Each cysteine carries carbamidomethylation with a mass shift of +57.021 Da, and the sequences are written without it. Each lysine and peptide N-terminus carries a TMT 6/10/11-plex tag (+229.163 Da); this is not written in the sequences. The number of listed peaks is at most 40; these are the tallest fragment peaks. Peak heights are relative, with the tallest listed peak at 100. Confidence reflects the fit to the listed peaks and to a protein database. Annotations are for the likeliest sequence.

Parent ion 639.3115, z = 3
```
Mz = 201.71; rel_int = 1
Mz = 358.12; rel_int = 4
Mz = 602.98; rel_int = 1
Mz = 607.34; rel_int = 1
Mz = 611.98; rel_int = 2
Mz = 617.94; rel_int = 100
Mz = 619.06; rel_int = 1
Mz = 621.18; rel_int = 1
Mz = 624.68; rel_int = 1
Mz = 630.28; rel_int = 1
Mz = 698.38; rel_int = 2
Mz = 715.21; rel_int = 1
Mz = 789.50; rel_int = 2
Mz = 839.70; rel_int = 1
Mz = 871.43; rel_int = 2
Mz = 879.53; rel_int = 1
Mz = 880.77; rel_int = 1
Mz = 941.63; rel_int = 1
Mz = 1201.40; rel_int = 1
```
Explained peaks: -
Best match: unknown

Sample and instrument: The sample was obtained from Saccharomyces cerevisiae. Yeast proteome changes during the heat shock response were quantified with TMT 2-plex labelling to assess the precision of peptide-level quantitation using multinotch MS3. Each labelled mix combines two conditions, was fractionated by basic-pH reversed-phase chromatography, and was analysed as a series of fractions; three such experiments were run. Recorded for this sample: run type: fraction series; method: TMT 2-plex, multinotch SPS-MS3, Orbitrap Fusion; fraction: fraction 14. Low-resolution MS/MS; allow 0.5 m/z on fragment masses.